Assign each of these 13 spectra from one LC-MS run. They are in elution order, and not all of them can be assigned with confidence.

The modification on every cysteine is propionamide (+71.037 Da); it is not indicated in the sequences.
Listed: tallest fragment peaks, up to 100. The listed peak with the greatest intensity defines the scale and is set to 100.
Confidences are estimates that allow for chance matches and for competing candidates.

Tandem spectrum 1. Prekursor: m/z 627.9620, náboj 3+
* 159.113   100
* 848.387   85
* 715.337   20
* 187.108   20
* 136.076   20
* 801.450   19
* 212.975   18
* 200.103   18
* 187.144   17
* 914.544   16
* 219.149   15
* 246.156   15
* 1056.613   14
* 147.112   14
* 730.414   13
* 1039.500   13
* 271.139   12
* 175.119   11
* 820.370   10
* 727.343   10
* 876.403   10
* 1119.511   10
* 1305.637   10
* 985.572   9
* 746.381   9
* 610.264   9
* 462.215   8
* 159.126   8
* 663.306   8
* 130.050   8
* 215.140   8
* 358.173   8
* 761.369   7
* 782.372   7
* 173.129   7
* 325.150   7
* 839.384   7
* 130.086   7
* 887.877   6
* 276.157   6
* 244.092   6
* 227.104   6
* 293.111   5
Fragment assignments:
y1-NH3: 130.086
y1: 147.112
a2: 159.113
b2: 187.108
internal GGE: 244.092
y2: 276.157
y4: 462.215
y7: 761.369
y14-H2O²⁺: 782.372
y16-H2O²⁺: 839.384
y16²⁺: 848.387
y8: 876.403
y10: 1119.511
y12: 1305.637
Best match: SVGGEFSVDKDLGEGEEK (good, 90%)
Modifications: none; Molecular formula: C79H124N20O33; Matched intensity: 47%; Bonds covered: 8 of 17; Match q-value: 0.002; Residues the ladder does not order: S1-V2, G3-F6, S7-V8, D9-K10, L12-E14, G15-E16

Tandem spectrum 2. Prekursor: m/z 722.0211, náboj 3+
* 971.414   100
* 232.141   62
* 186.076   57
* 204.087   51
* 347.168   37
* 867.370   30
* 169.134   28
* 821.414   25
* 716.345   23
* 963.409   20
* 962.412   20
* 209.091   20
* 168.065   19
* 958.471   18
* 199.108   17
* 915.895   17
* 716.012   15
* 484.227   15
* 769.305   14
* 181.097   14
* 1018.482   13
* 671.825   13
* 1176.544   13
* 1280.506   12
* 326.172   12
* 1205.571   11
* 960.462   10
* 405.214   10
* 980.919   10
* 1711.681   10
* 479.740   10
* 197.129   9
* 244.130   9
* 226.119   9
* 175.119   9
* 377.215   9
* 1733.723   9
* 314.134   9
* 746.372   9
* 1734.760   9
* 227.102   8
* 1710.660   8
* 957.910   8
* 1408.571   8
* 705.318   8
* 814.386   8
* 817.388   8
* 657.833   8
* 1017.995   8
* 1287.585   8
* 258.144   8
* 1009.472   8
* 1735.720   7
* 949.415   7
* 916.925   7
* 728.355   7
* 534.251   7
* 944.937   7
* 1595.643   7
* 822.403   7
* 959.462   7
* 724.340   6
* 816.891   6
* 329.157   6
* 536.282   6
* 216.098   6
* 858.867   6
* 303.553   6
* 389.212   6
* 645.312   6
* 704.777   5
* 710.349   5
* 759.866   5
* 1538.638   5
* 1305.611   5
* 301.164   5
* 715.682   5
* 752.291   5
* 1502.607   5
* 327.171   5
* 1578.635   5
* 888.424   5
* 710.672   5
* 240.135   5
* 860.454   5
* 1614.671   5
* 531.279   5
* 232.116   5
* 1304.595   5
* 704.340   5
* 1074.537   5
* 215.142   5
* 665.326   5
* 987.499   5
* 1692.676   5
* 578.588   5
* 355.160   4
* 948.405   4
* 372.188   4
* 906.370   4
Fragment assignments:
b2-H2O: 226.119
b2-NH3: 227.102
b2: 244.130
y2-NH3: 258.144
b3-NH3: 314.134
y3-NH3: 372.188
y3: 389.212
y8²⁺: 479.740
b5: 531.279
y4: 536.282
b6: 645.312
y5: 665.326
b12²⁺: 671.825
y6-H2O: 704.340
y6-NH3: 705.318
parent-H2O³⁺: 715.682
parent-NH3³⁺: 716.012
parent-NH3³⁺ 13C: 716.345
b7-H2O: 728.355
b7: 746.372
y13²⁺: 759.866
b15²⁺: 814.386
y14²⁺: 816.891
y14²⁺ 13C: 817.388
y7: 821.414
b17²⁺: 944.937
y8: 958.471
y17²⁺: 960.462
b9: 987.499
y18-NH3²⁺: 1009.472
y18²⁺: 1017.995
b10: 1074.537
y10: 1176.544
b11: 1205.571
y11-NH3: 1287.585
y11: 1304.595
Best match: KDSSINTIQSMHVGEFNQK as its M+1 isotope (firm, 99%)
Modifications: none; Molecular formula: C91H147N27O32S; Matched intensity: 27%; Bonds covered: 14 of 18; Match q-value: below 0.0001; Residues the ladder does not order: S3-I5, V13-G14, Q18-K19

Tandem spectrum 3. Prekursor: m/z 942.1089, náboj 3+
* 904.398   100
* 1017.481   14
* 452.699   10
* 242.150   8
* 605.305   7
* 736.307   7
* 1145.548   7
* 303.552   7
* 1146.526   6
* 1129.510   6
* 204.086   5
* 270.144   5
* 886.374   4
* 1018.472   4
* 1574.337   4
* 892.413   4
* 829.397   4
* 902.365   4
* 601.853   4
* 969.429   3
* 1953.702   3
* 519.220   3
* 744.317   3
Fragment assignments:
internal LQ: 242.150
b3-H2O: 270.144
y8²⁺: 452.699
y6: 736.307
b9-H2O: 829.397
y8: 904.398
y9: 1017.481
y10: 1145.548
Best match: SSIGQTSSVESASNTELQIPATSDEER as its M+1 isotope (tentative, 55%) or another sequence or form (tentative, 45%)

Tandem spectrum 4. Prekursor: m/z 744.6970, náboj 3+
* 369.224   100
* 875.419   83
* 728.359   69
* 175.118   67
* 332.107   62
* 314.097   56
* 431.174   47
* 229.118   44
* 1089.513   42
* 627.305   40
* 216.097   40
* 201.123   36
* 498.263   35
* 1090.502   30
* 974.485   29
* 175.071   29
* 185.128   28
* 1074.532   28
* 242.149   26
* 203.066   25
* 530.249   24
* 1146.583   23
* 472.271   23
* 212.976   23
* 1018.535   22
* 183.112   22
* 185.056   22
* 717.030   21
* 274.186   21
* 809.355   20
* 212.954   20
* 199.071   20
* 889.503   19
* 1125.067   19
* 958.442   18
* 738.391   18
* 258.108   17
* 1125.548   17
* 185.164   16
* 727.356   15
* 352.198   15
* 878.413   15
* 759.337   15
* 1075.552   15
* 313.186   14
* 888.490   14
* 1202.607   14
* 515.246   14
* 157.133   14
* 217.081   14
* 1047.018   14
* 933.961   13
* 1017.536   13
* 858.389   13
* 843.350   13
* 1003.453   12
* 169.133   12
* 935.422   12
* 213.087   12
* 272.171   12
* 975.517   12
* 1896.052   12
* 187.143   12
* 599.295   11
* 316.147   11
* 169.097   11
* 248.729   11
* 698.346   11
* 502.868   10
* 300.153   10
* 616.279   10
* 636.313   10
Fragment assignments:
a2: 157.133
y1: 175.118
b2: 185.128
y2: 272.171
internal ALD: 300.153
b3: 313.186
y3-NH3: 352.198
y3: 369.224
y4: 498.263
y5: 627.305
y6: 728.359
b7: 759.337
y7-NH3: 858.389
y7: 875.419
b10: 958.442
y8: 974.485
y9: 1089.513
b12-NH3: 1125.548
y10: 1202.607
Best match: ALQSGQCAGAALDVFTEEPPR as its M+1 isotope (firm, 99%)
Modifications: only the fixed ones; Molecular formula: C95H151N27O33S; Matched intensity: 37%; Bonds covered: 14 of 20; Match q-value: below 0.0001; Residues the ladder does not order: A1-L2, S4-C7, A8-A10

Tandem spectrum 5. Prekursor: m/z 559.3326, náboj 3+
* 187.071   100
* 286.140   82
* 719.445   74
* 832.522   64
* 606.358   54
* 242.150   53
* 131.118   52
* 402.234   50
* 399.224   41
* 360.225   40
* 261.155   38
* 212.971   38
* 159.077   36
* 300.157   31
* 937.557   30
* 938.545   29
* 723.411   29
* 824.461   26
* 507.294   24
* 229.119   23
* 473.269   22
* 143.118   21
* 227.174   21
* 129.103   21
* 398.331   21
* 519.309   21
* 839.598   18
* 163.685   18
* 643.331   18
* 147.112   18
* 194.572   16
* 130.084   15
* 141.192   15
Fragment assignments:
y1-H2O: 129.103
y1-NH3: 130.084
y1: 147.112
b2: 242.150
internal AVE: 300.157
internal AVEV: 399.224
y4: 402.234
y5: 473.269
y7: 723.411
y8: 824.461
y9: 937.557
Best match: LQAVEVVITHLAPGTK (good, 90%)
Modifications: none; Molecular formula: C76H130N20O22; Matched intensity: 29%; Bonds covered: 7 of 15; Residues the ladder does not order: L1-Q2, A3-V7, H10-L11, P13-T15

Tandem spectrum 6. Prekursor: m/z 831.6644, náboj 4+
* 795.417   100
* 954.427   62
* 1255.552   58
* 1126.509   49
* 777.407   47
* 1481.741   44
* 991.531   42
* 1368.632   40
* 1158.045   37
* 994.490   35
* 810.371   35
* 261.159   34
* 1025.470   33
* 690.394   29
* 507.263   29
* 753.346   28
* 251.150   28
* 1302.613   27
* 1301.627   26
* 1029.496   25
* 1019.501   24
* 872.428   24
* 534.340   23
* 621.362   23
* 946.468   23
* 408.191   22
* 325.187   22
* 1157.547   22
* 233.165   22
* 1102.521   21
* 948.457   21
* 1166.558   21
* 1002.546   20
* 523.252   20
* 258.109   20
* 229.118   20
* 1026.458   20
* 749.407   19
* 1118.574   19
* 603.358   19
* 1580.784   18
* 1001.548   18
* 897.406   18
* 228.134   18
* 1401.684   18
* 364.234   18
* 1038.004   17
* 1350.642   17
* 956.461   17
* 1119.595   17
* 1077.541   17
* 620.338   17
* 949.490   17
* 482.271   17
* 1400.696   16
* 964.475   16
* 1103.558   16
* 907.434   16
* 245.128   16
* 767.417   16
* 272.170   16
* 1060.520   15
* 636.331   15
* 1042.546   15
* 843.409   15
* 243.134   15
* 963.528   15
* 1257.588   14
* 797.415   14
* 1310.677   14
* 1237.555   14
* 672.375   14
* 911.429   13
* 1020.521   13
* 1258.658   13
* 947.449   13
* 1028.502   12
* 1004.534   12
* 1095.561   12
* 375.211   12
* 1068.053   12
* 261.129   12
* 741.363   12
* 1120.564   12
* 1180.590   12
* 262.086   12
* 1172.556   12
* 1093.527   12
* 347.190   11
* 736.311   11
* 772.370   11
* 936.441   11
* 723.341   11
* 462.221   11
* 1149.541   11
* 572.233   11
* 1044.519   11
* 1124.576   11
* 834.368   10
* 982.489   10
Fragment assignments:
internal VQ: 228.134
internal IE: 243.134
internal PF: 245.128
b2: 251.150
internal QE: 258.109
internal SC: 262.086
internal PVQ: 325.187
y3: 347.190
b3: 364.234
internal PFY: 408.191
y4: 462.221
b5: 534.340
b6-H2O: 603.358
internal PFYVL: 620.338
b6: 621.362
y15²⁺: 741.363
y7: 753.346
a7: 767.417
b7-H2O: 777.407
b7: 795.417
y8: 810.371
y24³⁺: 843.409
y17²⁺: 872.428
y9: 897.406
y10: 954.427
b9: 991.531
y19²⁺: 994.490
y11: 1025.470
y20-NH3²⁺: 1029.496
y20²⁺: 1038.004
y21-H2O²⁺: 1093.527
y21²⁺: 1102.521
b10: 1119.595
y12: 1126.509
y22-H2O²⁺: 1157.547
y22-NH3²⁺: 1158.045
y22²⁺: 1166.558
y13-H2O: 1237.555
y13: 1255.552
y14-H2O: 1350.642
y14: 1368.632
y16: 1580.784
Best match: LHLGLSCPVQESPFYVLIETAGSGPGHDAEK as its M+1 isotope (firm, 98%)
Modifications: only the fixed ones; Molecular formula: C148H228N38O47S; Matched intensity: 53%; Bonds covered: 22 of 30; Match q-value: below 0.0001; Residues the ladder does not order: L1-H2, G4-L5, P8-V9, P13-F14, P25-H27, A29-K31

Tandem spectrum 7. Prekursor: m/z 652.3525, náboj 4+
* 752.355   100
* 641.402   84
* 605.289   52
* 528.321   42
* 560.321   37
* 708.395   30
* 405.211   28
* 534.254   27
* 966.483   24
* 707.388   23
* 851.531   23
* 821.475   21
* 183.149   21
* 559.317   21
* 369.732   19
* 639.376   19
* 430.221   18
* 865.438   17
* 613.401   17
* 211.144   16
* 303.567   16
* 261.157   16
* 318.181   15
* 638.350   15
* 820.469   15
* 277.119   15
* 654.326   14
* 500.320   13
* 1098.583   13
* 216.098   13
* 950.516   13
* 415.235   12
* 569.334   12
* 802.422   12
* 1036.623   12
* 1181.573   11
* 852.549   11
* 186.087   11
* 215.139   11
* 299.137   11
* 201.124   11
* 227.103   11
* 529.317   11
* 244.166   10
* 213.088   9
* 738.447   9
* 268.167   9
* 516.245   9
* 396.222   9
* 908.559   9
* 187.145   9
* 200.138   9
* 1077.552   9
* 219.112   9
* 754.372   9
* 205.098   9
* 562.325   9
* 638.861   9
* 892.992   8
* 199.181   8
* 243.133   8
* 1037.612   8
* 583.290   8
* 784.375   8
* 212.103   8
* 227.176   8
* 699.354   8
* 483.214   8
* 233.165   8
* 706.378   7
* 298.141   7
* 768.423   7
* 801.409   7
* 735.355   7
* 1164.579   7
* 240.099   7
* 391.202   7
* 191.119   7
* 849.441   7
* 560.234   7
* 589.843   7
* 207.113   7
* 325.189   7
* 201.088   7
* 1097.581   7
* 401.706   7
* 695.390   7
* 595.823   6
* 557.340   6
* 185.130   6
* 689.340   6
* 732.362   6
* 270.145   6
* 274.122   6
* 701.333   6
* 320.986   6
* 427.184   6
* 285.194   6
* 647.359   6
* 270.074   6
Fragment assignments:
a2: 183.149
b2: 211.144
y2: 261.157
internal PIG: 268.167
y3: 318.181
internal PLGQ: 396.222
y4: 405.211
internal PIGF: 415.235
a5: 500.320
y5-H2O: 516.245
b5: 528.321
y5: 534.254
y6: 605.289
b6: 641.402
b7: 738.447
y7: 752.355
b8: 851.531
y8: 865.438
b9: 908.559
y9: 966.483
b10: 1036.623
y11: 1181.573
Best match: IPIGFIPLGQTSSLSQTLFAESGNK as its M+1 isotope (firm, 98%)
Modifications: none; Molecular formula: C118H189N29O37; Matched intensity: 41%; Bonds covered: 16 of 24; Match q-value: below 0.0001; Residues the ladder does not order: I1-P2, I3-F5, T11-L14, S15-Q16, N24-K25

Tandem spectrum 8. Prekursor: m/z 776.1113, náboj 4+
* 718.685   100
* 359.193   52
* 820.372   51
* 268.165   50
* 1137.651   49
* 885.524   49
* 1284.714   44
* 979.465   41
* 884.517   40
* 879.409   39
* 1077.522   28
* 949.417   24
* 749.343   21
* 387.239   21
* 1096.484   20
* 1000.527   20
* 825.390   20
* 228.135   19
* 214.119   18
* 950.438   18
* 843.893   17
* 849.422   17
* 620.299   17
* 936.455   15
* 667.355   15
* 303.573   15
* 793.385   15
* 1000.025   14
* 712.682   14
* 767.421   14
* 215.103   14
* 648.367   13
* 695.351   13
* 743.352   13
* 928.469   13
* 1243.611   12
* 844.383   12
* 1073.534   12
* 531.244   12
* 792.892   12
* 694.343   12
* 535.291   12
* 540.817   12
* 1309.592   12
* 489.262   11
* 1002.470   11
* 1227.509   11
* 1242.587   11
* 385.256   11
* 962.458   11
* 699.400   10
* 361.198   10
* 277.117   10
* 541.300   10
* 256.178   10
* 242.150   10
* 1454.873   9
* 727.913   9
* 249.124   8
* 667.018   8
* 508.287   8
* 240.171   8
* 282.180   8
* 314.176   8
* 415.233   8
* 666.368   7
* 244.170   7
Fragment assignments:
b2: 256.178
y2: 361.198
y3: 489.262
y4: 620.299
b12²⁺: 743.352
y5: 749.343
b13²⁺: 792.892
y6: 820.372
b14²⁺: 849.422
b15²⁺: 936.455
y7: 949.417
y8: 1096.484
y9: 1227.509
b10: 1242.587
Best match: RVPDITECQEKDVLCMFEAEMQWR as its M+3 isotope (firm, 99%)
Modifications: only the fixed ones; Molecular formula: C132H208N36O42S4; Matched intensity: 19%; Bonds covered: 13 of 23; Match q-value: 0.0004; Residues the ladder does not order: R1-V2, P3-E10, K11-D12, W23-R24

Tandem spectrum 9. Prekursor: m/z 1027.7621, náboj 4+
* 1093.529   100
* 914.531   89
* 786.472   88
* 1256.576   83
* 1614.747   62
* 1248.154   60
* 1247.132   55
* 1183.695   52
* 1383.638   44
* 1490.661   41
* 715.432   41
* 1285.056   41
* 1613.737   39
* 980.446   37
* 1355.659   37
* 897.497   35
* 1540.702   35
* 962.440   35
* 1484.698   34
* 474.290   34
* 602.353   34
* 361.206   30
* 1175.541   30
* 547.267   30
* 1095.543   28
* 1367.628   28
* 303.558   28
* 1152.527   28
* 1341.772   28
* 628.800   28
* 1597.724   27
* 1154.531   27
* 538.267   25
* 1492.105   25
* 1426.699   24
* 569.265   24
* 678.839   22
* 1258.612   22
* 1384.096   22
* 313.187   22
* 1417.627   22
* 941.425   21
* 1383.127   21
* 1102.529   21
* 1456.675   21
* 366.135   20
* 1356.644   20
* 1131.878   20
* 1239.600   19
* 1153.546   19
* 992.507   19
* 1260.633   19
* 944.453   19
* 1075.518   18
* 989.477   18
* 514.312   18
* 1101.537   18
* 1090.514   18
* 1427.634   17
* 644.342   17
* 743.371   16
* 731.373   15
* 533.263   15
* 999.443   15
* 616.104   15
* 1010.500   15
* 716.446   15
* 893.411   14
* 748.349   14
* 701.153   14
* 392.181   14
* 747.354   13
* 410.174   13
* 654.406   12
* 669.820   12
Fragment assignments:
internal IQA: 313.187
y3: 361.206
internal YVE: 392.181
internal SQGH: 410.174
y4: 474.290
y9²⁺: 514.312
b9-H2O²⁺: 538.267
b9²⁺: 547.267
b5: 569.265
y5: 602.353
b10²⁺: 628.800
b11-NH3²⁺: 669.820
y6: 715.432
y7: 786.472
y8-NH3: 897.497
y8: 914.531
b8-H2O: 962.440
b8: 980.446
b9-H2O: 1075.518
b9: 1093.529
y11: 1183.695
y24²⁺: 1247.132
b10: 1256.576
b22²⁺: 1285.056
y13: 1341.772
b11: 1355.659
b24²⁺: 1383.127
b24²⁺ 13C: 1383.638
b25-H2O²⁺: 1417.627
b12: 1484.698
b27²⁺: 1490.661
b13: 1613.737
b13 13C: 1614.747
Best match: AERPDFYTIYVEEPDSQGHNYGPVSAGVIQALQLVDK as its M+2 isotope (firm, 99%)
Modifications: none; Molecular formula: C184H277N47O60; Matched intensity: 59%; Bonds covered: 18 of 36; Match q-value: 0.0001; Residues the ladder does not order: A1-D5, F6-T8, P14-G22, P23-V24, S25-A26, V35-K37

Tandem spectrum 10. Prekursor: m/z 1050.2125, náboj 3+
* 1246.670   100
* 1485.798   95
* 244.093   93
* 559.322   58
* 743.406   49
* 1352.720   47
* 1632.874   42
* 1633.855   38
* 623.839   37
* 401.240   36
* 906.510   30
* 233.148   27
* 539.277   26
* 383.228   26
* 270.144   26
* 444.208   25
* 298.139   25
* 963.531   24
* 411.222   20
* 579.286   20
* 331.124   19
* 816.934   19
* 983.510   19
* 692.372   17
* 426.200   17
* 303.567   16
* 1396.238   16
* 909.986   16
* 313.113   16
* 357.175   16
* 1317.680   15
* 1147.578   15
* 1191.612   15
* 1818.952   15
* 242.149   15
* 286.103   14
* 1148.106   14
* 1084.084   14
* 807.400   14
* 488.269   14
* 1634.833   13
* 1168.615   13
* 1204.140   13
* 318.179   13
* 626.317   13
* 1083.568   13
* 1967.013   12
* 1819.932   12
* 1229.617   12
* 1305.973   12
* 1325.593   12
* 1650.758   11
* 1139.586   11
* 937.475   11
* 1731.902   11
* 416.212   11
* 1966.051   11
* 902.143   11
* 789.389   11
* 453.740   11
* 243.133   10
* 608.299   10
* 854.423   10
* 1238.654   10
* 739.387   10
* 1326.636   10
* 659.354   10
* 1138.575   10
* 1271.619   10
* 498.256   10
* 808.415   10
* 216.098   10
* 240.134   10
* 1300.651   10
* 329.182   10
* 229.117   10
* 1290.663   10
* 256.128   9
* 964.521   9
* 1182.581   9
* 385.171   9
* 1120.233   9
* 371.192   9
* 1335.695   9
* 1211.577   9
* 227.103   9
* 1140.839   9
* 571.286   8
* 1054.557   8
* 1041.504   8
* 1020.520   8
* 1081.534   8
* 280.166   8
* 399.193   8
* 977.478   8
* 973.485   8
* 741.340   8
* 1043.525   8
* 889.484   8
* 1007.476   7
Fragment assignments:
a3: 216.098
internal PAA: 240.134
internal LQ: 242.149
internal EL: 243.133
b3: 244.093
internal SPA: 256.128
y5²⁺: 280.166
internal PAE: 298.139
a4: 329.182
b4: 357.175
internal ELQ: 371.192
internal SPAE: 385.171
internal PAEL: 411.222
a5: 416.212
b5-H2O: 426.200
b5: 444.208
internal PAELQ: 539.277
y5: 559.322
y11²⁺: 623.839
internal PAELQS: 626.317
y12²⁺: 659.354
b8: 741.340
y14²⁺: 743.406
y15-NH3²⁺: 808.415
y15²⁺: 816.934
b9: 854.423
y8-NH3: 889.484
y8: 906.510
y17²⁺: 909.986
y9: 963.531
y18²⁺: 983.510
y20²⁺: 1083.568
b12: 1182.581
y22²⁺: 1204.140
b24-H2O²⁺: 1229.617
y11: 1246.670
y12: 1317.680
y25²⁺: 1352.720
y26²⁺: 1396.238
y14: 1485.798
y15: 1632.874
y16: 1731.902
y17: 1818.952
y18: 1966.051
Best match: DGALSPAELQSLFSVFPAAPWGPHLPSTVR as its M+1 isotope (firm, 99%)
Modifications: none; Molecular formula: C146H219N37O41; Matched intensity: 59%; Bonds covered: 16 of 29; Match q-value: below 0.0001; Residues the ladder does not order: D1-A3, P6-E8, S11-L12, P17-A18, P20-W21, P23-L25, P26-R30

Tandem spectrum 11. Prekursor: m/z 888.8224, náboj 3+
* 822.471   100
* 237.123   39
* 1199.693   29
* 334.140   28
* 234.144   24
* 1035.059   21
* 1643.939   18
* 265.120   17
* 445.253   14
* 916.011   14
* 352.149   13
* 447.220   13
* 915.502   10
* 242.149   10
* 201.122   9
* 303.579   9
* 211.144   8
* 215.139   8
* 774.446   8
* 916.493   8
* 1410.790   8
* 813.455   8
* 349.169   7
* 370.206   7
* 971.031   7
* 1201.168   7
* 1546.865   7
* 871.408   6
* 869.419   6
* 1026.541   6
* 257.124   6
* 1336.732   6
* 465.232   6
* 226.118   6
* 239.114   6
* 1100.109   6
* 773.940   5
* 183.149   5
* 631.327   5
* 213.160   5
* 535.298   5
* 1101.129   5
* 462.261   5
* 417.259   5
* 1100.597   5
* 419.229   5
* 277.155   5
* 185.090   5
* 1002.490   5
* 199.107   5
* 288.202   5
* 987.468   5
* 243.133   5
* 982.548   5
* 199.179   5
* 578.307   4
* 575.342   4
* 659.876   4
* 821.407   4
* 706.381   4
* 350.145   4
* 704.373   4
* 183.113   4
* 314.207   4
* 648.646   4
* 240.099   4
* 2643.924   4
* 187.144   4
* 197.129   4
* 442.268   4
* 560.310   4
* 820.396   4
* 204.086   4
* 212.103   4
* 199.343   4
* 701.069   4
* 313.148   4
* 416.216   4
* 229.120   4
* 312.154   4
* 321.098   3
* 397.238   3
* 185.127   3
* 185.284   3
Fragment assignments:
internal SL-H2O: 183.113
internal PL-CO: 183.149
internal AL: 185.127
internal LT-CO: 187.144
internal LT-H2O: 197.129
internal SL: 201.122
internal PL: 211.144
internal LT: 215.139
internal LD: 229.120
y2: 234.144
a2: 237.123
internal LQ: 242.149
internal LE: 243.133
internal QQ: 257.124
b2: 265.120
internal SLL: 314.207
b3-H2O: 334.140
y3: 349.169
b3: 352.149
internal LQQ: 370.206
internal PPLH: 445.253
b4-H2O: 447.220
y4: 462.261
b4: 465.232
b5-H2O: 560.310
y5: 575.342
b5: 578.307
y12-H2O²⁺: 659.876
y6: 704.373
b6: 706.381
y14²⁺: 773.940
y14²⁺ 13C: 774.446
y15-H2O²⁺: 813.455
y15²⁺: 822.471
y16²⁺: 915.502
y16²⁺ 13C: 916.011
y17-NH3²⁺: 971.031
b8-H2O: 1002.490
y18-NH3²⁺: 1035.059
y19²⁺: 1100.109
y11: 1199.693
y12: 1336.732
y14: 1546.865
y15: 1643.939
Best match: TYSLLQQWPPLHPLTALELLDSK as its M+1 isotope (firm, 99%)
Modifications: none; Molecular formula: C125H195N29O35; Matched intensity: 73%; Bonds covered: 15 of 22; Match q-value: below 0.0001; Residues the ladder does not order: T1-Y2, P10-L11, P13-L17, S22-K23

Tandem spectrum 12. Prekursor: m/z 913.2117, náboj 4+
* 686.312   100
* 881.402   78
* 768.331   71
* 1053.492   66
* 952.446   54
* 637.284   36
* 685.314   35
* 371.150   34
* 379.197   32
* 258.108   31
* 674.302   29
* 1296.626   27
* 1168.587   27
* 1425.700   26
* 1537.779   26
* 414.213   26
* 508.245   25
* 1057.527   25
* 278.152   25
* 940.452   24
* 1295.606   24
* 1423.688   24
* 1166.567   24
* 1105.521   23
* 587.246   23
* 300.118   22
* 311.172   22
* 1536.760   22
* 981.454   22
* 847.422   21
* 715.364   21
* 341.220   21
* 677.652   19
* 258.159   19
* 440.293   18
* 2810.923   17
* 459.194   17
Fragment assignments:
internal QE: 258.108
a2: 258.159
y2: 278.152
internal LLN: 341.220
y3: 379.197
b3: 414.213
y4: 508.245
y5: 637.284
b6: 715.364
y6: 768.331
y7: 881.402
b8-H2O: 940.452
y8: 952.446
y9: 1053.492
b9: 1057.527
y10: 1166.567
b10-NH3: 1168.587
y11: 1295.606
b11-H2O: 1296.626
y12: 1423.688
y13: 1536.760
Best match: WVQTLSDQVQEELLNTQVIQELTALMEETMK as its M+2 isotope (good, 90%) or WVQTLSDQVQEELLN[Deamidated]TQVIQELTALMEETMK as its M+1 isotope (speculative, 5%)
A deamidated peptide is hard to tell from a heavier isotope of the unmodified one.
Modifications: none; Molecular formula: C158H259N39O55S2; Matched intensity: 61%; Bonds covered: 15 of 30; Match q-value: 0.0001; Residues the ladder does not order: W1-Q3, T4-S6, D7-V9, Q10-V18, M30-K31

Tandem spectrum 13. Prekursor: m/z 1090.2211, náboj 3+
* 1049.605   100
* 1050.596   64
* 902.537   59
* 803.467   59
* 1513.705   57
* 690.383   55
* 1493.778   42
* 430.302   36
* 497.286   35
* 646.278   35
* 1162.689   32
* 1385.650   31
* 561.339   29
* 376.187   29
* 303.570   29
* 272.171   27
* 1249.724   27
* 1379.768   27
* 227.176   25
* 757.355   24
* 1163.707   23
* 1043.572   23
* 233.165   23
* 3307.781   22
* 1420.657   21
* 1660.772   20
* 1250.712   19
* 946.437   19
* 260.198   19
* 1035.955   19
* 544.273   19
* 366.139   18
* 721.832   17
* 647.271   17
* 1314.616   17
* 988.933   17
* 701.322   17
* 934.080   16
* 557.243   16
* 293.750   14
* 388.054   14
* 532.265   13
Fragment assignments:
b2: 227.176
y2: 260.198
internal FLD: 376.187
y4: 430.302
y5: 561.339
y6: 690.383
b13²⁺: 721.832
b14²⁺: 757.355
y7: 803.467
y8: 902.537
y9: 1049.605
y10: 1162.689
y11: 1249.724
b11: 1314.616
b12: 1385.650
y13: 1493.778
b14: 1513.705
b15: 1660.772
Best match: ILALDMEHYNNAGAFLDESLFVIEMGLLK as its M+2 isotope (firm, 99%)
Modifications: none; Molecular formula: C149H232N34O44S2; Matched intensity: 55%; Bonds covered: 16 of 28; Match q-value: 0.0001; Residues the ladder does not order: A3-N11, D17-E18, G26-L27, L28-K29

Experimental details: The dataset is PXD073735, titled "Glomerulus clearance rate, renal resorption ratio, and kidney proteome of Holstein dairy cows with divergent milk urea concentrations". Sample origin: Bos taurus. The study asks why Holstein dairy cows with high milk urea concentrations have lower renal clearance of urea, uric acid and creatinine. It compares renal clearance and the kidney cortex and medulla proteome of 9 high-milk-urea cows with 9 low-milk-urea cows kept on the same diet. Sample conditions: strain: German Holstein; material: kidney cortex and medulla; medium: total mixed ration, 15% crude protein. Proteolysis was carried out with trypsin. The instrument was Q Exactive HF.